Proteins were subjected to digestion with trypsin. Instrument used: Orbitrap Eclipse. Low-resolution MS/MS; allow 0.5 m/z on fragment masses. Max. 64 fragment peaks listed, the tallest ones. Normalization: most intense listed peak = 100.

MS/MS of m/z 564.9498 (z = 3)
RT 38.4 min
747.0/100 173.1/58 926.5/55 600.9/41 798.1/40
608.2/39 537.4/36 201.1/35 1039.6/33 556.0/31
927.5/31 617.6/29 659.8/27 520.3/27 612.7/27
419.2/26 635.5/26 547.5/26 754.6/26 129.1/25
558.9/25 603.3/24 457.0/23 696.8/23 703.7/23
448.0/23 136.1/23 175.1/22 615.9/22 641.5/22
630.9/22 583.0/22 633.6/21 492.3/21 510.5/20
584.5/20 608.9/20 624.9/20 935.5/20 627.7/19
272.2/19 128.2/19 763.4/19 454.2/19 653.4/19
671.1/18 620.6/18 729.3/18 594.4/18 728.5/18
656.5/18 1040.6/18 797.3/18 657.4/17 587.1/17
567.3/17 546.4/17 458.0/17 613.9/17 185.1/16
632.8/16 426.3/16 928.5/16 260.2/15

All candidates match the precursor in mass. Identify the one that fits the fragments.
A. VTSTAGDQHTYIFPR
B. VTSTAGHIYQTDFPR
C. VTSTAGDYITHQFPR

Answer: B, VTSTAGHIYQTDFPR.

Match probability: 99%
Fragment ions:
mz,ion
136.1,Imm-Y
173.1,a2
175.1,y1
201.1,b2
260.2,a3
272.2,y2
419.2,y3
520.3,y8++
617.6,y10++
703.7,y12++
747.0,y13++
763.4,y6
926.5,y7
927.5,y7 M+1
1039.6,y8
1040.6,y8 M+1